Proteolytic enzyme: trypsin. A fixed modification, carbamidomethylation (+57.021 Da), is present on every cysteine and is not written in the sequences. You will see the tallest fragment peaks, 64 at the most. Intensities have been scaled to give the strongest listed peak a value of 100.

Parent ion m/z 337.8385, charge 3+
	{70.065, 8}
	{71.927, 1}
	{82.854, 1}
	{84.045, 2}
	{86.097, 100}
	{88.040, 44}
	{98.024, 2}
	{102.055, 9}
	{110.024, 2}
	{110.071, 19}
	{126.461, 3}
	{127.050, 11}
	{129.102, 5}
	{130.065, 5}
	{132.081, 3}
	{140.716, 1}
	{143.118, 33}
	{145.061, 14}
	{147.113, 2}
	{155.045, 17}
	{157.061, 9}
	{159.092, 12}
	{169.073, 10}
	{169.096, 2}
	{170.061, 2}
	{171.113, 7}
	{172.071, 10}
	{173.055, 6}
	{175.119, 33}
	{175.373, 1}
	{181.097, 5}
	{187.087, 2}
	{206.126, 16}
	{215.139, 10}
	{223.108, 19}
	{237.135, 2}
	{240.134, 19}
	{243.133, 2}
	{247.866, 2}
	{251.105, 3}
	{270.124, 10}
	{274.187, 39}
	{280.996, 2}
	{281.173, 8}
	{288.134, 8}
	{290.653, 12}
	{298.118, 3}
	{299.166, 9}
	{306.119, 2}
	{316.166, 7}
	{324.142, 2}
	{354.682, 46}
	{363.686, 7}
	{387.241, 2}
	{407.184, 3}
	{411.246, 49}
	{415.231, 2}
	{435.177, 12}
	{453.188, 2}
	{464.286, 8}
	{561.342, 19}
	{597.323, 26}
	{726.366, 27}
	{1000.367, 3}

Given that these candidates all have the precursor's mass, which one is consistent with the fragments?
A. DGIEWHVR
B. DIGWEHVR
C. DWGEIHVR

A. Ion matches (b and y): 9 for A, 6 for B and 4 for C.

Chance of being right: 0.99
Fragment annotation: 175.12 y1+ | 274.19 y2+ | 411.25 y3+ | 206.13 y3++ | 597.32 y4+ | 299.17 y4++ | 726.37 y5+ | 363.69 y5++ | 173.06 b2+ | 290.65 y4-NH3++ | 354.68 y5-H2O++ | 155.05 b2-H2O+ | 88.04 a1+ | 145.06 a2+ | 143.12 int. GI-CO | 171.11 int. GI | 215.14 int. IE-CO | 237.14 int. HV | 243.13 int. IE | 435.18 int. EWH-H2O | 453.19 int. EWH | 84.05 immonium E-H2O | 86.10 immonium L/I | 102.06 immonium E | 110.07 immonium H | 159.09 immonium W